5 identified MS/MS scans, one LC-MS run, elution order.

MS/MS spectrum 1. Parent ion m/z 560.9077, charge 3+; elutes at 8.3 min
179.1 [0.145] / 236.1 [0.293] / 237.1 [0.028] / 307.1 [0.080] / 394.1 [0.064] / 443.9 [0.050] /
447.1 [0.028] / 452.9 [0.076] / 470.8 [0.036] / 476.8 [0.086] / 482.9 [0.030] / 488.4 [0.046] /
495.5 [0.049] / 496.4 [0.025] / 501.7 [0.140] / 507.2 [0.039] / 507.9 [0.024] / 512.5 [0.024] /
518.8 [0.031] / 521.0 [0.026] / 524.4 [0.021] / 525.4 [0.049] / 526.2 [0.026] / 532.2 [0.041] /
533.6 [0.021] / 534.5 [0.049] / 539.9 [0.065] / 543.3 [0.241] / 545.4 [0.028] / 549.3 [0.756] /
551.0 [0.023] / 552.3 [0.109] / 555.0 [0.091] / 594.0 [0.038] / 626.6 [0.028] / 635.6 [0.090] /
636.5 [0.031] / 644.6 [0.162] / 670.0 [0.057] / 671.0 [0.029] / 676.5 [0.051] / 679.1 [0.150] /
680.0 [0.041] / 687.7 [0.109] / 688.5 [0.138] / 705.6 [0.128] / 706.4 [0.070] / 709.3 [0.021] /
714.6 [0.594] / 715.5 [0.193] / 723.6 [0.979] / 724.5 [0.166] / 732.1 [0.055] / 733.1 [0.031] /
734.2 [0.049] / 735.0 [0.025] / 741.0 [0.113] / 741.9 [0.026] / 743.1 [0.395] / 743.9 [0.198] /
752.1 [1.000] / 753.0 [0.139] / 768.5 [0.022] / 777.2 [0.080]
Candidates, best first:
#1 QASQHHGASPGAGTSAGC(cam) (confidence 99%)
Mods: carbamidomethylation on C18
Calculated monoisotopic mass: 1679.7070 Da
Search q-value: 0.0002
Annotation:
179.1 [0.145] (y1) / 236.1 [0.293] (y2) / 237.1 [0.028] (?) / 307.1 [0.080] (y3) / 394.1 [0.064] (y4) / 443.9 [0.050] (?) /
447.1 [0.028] (?) / 452.9 [0.076] (?) / 470.8 [0.036] (?) / 476.8 [0.086] (?) / 482.9 [0.030] (?) / 488.4 [0.046] (?) /
495.5 [0.049] (?) / 496.4 [0.025] (?) / 501.7 [0.140] (b10(2+) or b17(3+)) / 507.2 [0.039] (?) / 507.9 [0.024] (?) / 512.5 [0.024] (?) /
518.8 [0.031] (?) / 521.0 [0.026] (?) / 524.4 [0.021] (?) / 525.4 [0.049] (?) / 526.2 [0.026] (?) / 532.2 [0.041] (?) /
533.6 [0.021] (?) / 534.5 [0.049] (?) / 539.9 [0.065] (?) / 543.3 [0.241] (?) / 545.4 [0.028] (?) / 549.3 [0.756] (?) /
551.0 [0.023] (?) / 552.3 [0.109] (b5 or y6) / 555.0 [0.091] (precursor-H2O(3+)) / 594.0 [0.038] (?) / 626.6 [0.028] (?) / 635.6 [0.090] (?) /
636.5 [0.031] (?) / 644.6 [0.162] (b14(2+)) / 670.0 [0.057] (?) / 671.0 [0.029] (?) / 676.5 [0.051] (?) / 679.1 [0.150] (?) /
680.0 [0.041] (?) / 687.7 [0.109] (b15(2+)) / 688.5 [0.138] (?) / 705.6 [0.128] (?) / 706.4 [0.070] (?) / 709.3 [0.021] (?) /
714.6 [0.594] (b16-H2O(2+)) / 715.5 [0.193] (?) / 723.6 [0.979] (b16(2+)) / 724.5 [0.166] (?) / 732.1 [0.055] (?) / 733.1 [0.031] (?) /
734.2 [0.049] (?) / 735.0 [0.025] (?) / 741.0 [0.113] (?) / 741.9 [0.026] (?) / 743.1 [0.395] (b17-H2O(2+)) / 743.9 [0.198] (?) /
752.1 [1.000] (b17(2+)) / 753.0 [0.139] (?) / 768.5 [0.022] (?) / 777.2 [0.080] (y17(2+) or y9)

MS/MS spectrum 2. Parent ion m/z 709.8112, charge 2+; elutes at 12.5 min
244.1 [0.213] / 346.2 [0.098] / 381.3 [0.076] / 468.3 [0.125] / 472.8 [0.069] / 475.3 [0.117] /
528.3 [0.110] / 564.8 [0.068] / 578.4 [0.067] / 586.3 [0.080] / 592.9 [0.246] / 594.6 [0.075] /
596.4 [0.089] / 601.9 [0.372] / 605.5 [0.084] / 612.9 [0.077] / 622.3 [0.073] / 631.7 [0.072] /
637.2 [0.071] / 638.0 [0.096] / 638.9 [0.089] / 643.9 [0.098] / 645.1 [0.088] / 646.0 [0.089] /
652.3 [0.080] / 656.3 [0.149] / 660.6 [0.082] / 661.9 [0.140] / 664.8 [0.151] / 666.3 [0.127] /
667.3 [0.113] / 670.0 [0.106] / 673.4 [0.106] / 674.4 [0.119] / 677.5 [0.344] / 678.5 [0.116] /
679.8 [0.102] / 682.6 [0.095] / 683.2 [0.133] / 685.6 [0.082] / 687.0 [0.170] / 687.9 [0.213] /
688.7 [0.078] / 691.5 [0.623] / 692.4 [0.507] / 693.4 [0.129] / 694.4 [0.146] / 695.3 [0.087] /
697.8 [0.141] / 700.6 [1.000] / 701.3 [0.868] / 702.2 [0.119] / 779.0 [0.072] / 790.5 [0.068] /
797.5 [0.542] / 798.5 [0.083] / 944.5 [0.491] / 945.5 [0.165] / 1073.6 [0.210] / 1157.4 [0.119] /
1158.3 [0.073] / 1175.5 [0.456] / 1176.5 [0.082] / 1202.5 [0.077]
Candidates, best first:
#1 SEEEFSNQSHPK (confidence 99%)
Mods: none
Calculated monoisotopic mass: 1417.6110 Da
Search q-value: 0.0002
Annotation:
244.1 [0.213] (y2) / 346.2 [0.098] (b3) / 381.3 [0.076] (y3) / 468.3 [0.125] (y4) / 472.8 [0.069] (y8(2+)) / 475.3 [0.117] (b4) /
528.3 [0.110] (?) / 564.8 [0.068] (?) / 578.4 [0.067] (y5-H2O) / 586.3 [0.080] (?) / 592.9 [0.246] (?) / 594.6 [0.075] (?) /
596.4 [0.089] (y5) / 601.9 [0.372] (y10(2+)) / 605.5 [0.084] (?) / 612.9 [0.077] (?) / 622.3 [0.073] (b5) / 631.7 [0.072] (?) /
637.2 [0.071] (?) / 638.0 [0.096] (?) / 638.9 [0.089] (?) / 643.9 [0.098] (?) / 645.1 [0.088] (?) / 646.0 [0.089] (?) /
652.3 [0.080] (?) / 656.3 [0.149] (?) / 660.6 [0.082] (?) / 661.9 [0.140] (?) / 664.8 [0.151] (?) / 666.3 [0.127] (y11(2+)) /
667.3 [0.113] (?) / 670.0 [0.106] (?) / 673.4 [0.106] (?) / 674.4 [0.119] (?) / 677.5 [0.344] (?) / 678.5 [0.116] (?) /
679.8 [0.102] (?) / 682.6 [0.095] (?) / 683.2 [0.133] (?) / 685.6 [0.082] (?) / 687.0 [0.170] (?) / 687.9 [0.213] (?) /
688.7 [0.078] (?) / 691.5 [0.623] (?) / 692.4 [0.507] (?) / 693.4 [0.129] (?) / 694.4 [0.146] (?) / 695.3 [0.087] (?) /
697.8 [0.141] (?) / 700.6 [1.000] (precursor-H2O(2+)) / 701.3 [0.868] (?) / 702.2 [0.119] (?) / 779.0 [0.072] (?) / 790.5 [0.068] (?) /
797.5 [0.542] (y7) / 798.5 [0.083] (y7 iso1) / 944.5 [0.491] (y8) / 945.5 [0.165] (y8 iso1) / 1073.6 [0.210] (y9) / 1157.4 [0.119] (b10-H2O) /
1158.3 [0.073] (?) / 1175.5 [0.456] (b10) / 1176.5 [0.082] (b10 iso1) / 1202.5 [0.077] (y10)

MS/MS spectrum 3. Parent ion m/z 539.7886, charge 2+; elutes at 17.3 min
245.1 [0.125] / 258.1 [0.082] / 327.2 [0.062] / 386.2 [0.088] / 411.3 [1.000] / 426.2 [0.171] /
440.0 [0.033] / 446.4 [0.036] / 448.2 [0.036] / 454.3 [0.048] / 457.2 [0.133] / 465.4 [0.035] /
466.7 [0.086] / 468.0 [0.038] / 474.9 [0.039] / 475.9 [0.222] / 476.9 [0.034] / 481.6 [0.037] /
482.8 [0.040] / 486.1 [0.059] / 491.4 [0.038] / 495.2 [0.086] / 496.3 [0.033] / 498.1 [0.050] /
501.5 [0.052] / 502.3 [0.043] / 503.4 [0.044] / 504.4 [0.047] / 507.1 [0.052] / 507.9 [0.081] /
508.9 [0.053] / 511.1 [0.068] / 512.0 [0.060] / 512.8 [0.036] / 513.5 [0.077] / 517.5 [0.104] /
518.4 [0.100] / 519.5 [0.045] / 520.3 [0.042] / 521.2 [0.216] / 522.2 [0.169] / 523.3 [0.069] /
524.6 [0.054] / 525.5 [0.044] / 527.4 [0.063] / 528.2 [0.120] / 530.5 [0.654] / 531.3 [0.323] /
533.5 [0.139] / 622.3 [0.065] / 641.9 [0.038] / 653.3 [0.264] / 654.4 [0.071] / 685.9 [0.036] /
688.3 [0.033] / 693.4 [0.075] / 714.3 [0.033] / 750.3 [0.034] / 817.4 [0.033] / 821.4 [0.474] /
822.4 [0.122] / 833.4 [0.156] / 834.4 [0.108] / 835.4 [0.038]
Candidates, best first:
#1 GAEPAPVAGPGR (confidence 99%)
Mods: none
Calculated monoisotopic mass: 1077.5567 Da
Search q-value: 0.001
Annotation:
245.1 [0.125] (?) / 258.1 [0.082] (b3) / 327.2 [0.062] (?) / 386.2 [0.088] (y4) / 411.3 [1.000] (y9(2+)) / 426.2 [0.171] (b5) /
440.0 [0.033] (?) / 446.4 [0.036] (?) / 448.2 [0.036] (?) / 454.3 [0.048] (?) / 457.2 [0.133] (y5) / 465.4 [0.035] (?) /
466.7 [0.086] (y10-H2O(2+)) / 468.0 [0.038] (?) / 474.9 [0.039] (?) / 475.9 [0.222] (y10(2+)) / 476.9 [0.034] (?) / 481.6 [0.037] (?) /
482.8 [0.040] (?) / 486.1 [0.059] (?) / 491.4 [0.038] (?) / 495.2 [0.086] (?) / 496.3 [0.033] (?) / 498.1 [0.050] (?) /
501.5 [0.052] (?) / 502.3 [0.043] (?) / 503.4 [0.044] (?) / 504.4 [0.047] (?) / 507.1 [0.052] (?) / 507.9 [0.081] (?) /
508.9 [0.053] (?) / 511.1 [0.068] (?) / 512.0 [0.060] (?) / 512.8 [0.036] (?) / 513.5 [0.077] (?) / 517.5 [0.104] (?) /
518.4 [0.100] (?) / 519.5 [0.045] (?) / 520.3 [0.042] (?) / 521.2 [0.216] (?) / 522.2 [0.169] (?) / 523.3 [0.069] (?) /
524.6 [0.054] (?) / 525.5 [0.044] (?) / 527.4 [0.063] (?) / 528.2 [0.120] (?) / 530.5 [0.654] (precursor-H2O(2+)) / 531.3 [0.323] (?) /
533.5 [0.139] (?) / 622.3 [0.065] (b7) / 641.9 [0.038] (?) / 653.3 [0.264] (y7) / 654.4 [0.071] (y7 iso1) / 685.9 [0.036] (?) /
688.3 [0.033] (?) / 693.4 [0.075] (b8) / 714.3 [0.033] (?) / 750.3 [0.034] (b9) / 817.4 [0.033] (?) / 821.4 [0.474] (y9) /
822.4 [0.122] (y9 iso1) / 833.4 [0.156] (?) / 834.4 [0.108] (?) / 835.4 [0.038] (?)

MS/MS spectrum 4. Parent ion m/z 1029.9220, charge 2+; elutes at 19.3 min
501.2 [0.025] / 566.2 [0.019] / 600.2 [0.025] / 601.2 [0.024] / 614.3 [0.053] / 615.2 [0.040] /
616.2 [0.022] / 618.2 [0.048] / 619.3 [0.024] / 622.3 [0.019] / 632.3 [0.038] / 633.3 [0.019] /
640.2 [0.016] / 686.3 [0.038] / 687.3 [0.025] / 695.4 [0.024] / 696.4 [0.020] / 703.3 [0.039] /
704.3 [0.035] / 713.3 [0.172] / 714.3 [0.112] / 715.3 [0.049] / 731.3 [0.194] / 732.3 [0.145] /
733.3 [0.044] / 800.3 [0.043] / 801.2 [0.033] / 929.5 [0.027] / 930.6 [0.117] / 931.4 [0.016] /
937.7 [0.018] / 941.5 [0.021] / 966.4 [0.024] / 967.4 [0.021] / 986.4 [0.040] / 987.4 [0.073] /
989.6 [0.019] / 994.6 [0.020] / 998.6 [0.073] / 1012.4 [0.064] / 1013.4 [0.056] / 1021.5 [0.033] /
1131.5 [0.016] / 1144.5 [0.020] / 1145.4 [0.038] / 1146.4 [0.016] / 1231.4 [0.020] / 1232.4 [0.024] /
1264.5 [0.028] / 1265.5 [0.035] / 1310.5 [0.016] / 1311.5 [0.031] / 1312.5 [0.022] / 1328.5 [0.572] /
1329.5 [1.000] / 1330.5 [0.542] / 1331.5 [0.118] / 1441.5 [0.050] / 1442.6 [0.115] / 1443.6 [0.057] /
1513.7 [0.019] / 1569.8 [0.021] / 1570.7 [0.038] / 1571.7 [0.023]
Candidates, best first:
#1 VTC(cam)EGALPSSQESM(ox)C(cam)SGDK (confidence 99%)
Mods: carbamidomethylation on C3, oxidation on M14 and carbamidomethylation on C15
Calculated monoisotopic mass: 2057.8340 Da
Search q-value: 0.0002
Annotation:
501.2 [0.025] (?) / 566.2 [0.019] (y5) / 600.2 [0.025] (b6-H2O) / 601.2 [0.024] (?) / 614.3 [0.053] (?) / 615.2 [0.040] (?) /
616.2 [0.022] (?) / 618.2 [0.048] (b6) / 619.3 [0.024] (b6 iso1) / 622.3 [0.019] (?) / 632.3 [0.038] (?) / 633.3 [0.019] (?) /
640.2 [0.016] (?) / 686.3 [0.038] (?) / 687.3 [0.025] (?) / 695.4 [0.024] (?) / 696.4 [0.020] (?) / 703.3 [0.039] (a7) /
704.3 [0.035] (?) / 713.3 [0.172] (b7-H2O or y6) / 714.3 [0.112] (?) / 715.3 [0.049] (?) / 731.3 [0.194] (b7) / 732.3 [0.145] (?) /
733.3 [0.044] (?) / 800.3 [0.043] (y7) / 801.2 [0.033] (?) / 929.5 [0.027] (y8) / 930.6 [0.117] (?) / 931.4 [0.016] (?) /
937.7 [0.018] (?) / 941.5 [0.021] (?) / 966.4 [0.024] (?) / 967.4 [0.021] (?) / 986.4 [0.040] (?) / 987.4 [0.073] (?) /
989.6 [0.019] (?) / 994.6 [0.020] (?) / 998.6 [0.073] (?) / 1012.4 [0.064] (?) / 1013.4 [0.056] (?) / 1021.5 [0.033] (?) /
1131.5 [0.016] (?) / 1144.5 [0.020] (?) / 1145.4 [0.038] (?) / 1146.4 [0.016] (?) / 1231.4 [0.020] (?) / 1232.4 [0.024] (?) /
1264.5 [0.028] (?) / 1265.5 [0.035] (?) / 1310.5 [0.016] (y12-H2O) / 1311.5 [0.031] (y12-NH3) / 1312.5 [0.022] (y12-NH3 iso1) / 1328.5 [0.572] (y12) /
1329.5 [1.000] (b13-NH3) / 1330.5 [0.542] (b13-NH3 iso1) / 1331.5 [0.118] (?) / 1441.5 [0.050] (y13) / 1442.6 [0.115] (?) / 1443.6 [0.057] (?) /
1513.7 [0.019] (?) / 1569.8 [0.021] (y15) / 1570.7 [0.038] (?) / 1571.7 [0.023] (?)

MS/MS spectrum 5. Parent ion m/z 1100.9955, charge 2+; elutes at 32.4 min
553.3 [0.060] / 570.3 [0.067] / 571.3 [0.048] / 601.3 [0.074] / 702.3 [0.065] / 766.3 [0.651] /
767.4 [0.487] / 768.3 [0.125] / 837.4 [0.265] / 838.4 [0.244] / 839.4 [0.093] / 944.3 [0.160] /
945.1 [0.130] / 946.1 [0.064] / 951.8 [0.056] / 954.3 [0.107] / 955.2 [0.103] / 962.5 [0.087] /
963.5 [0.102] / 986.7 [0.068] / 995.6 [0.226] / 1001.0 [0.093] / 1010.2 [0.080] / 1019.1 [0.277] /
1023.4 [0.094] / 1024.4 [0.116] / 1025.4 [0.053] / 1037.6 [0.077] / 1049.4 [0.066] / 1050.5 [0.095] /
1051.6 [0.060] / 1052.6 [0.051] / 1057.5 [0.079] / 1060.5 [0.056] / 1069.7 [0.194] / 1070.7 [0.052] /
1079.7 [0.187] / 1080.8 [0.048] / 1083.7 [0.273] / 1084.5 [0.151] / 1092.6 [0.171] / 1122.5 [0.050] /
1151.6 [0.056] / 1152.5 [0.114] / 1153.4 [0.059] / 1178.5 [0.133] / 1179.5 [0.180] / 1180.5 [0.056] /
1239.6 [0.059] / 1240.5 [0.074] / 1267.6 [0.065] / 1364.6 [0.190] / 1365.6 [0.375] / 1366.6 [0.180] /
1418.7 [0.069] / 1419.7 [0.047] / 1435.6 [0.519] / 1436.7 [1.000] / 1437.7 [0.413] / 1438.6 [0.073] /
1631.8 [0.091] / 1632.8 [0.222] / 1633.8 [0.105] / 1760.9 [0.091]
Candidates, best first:
#1 SNLPVHQDASEGEAPVQM(ox)EF (confidence 90%)
Mods: oxidation on M18
Calculated monoisotopic mass: 2199.9743 Da
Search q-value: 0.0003
Annotation:
553.3 [0.060] (y4-NH3) / 570.3 [0.067] (y4) / 571.3 [0.048] (?) / 601.3 [0.074] (?) / 702.3 [0.065] (?) / 766.3 [0.651] (y6) /
767.4 [0.487] (?) / 768.3 [0.125] (?) / 837.4 [0.265] (y7) / 838.4 [0.244] (?) / 839.4 [0.093] (?) / 944.3 [0.160] (b9-H2O or y17(2+)) /
945.1 [0.130] (?) / 946.1 [0.064] (?) / 951.8 [0.056] (?) / 954.3 [0.107] (?) / 955.2 [0.103] (?) / 962.5 [0.087] (b9) /
963.5 [0.102] (?) / 986.7 [0.068] (?) / 995.6 [0.226] (?) / 1001.0 [0.093] (?) / 1010.2 [0.080] (?) / 1019.1 [0.277] (?) /
1023.4 [0.094] (y9) / 1024.4 [0.116] (?) / 1025.4 [0.053] (?) / 1037.6 [0.077] (?) / 1049.4 [0.066] (b10) / 1050.5 [0.095] (?) /
1051.6 [0.060] (?) / 1052.6 [0.051] (?) / 1057.5 [0.079] (y19(2+)) / 1060.5 [0.056] (?) / 1069.7 [0.194] (?) / 1070.7 [0.052] (?) /
1079.7 [0.187] (?) / 1080.8 [0.048] (?) / 1083.7 [0.273] (?) / 1084.5 [0.151] (?) / 1092.6 [0.171] (?) / 1122.5 [0.050] (?) /
1151.6 [0.056] (?) / 1152.5 [0.114] (y10) / 1153.4 [0.059] (y10 iso1) / 1178.5 [0.133] (b11) / 1179.5 [0.180] (?) / 1180.5 [0.056] (?) /
1239.6 [0.059] (y11) / 1240.5 [0.074] (?) / 1267.6 [0.065] (?) / 1364.6 [0.190] (b13) / 1365.6 [0.375] (?) / 1366.6 [0.180] (?) /
1418.7 [0.069] (b14-NH3) / 1419.7 [0.047] (b14-NH3 iso1) / 1435.6 [0.519] (b14) / 1436.7 [1.000] (?) / 1437.7 [0.413] (?) / 1438.6 [0.073] (?) /
1631.8 [0.091] (b16) / 1632.8 [0.222] (?) / 1633.8 [0.105] (?) / 1760.9 [0.091] (?)

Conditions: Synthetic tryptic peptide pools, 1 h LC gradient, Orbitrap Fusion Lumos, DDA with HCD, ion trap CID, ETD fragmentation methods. Experimental condition: run type: standard; material: synthetic tryptic peptide pool. Fragmentation: CID. MS2 resolution: low (0.5 m/z tolerance). These are synthetic peptides, not a digest.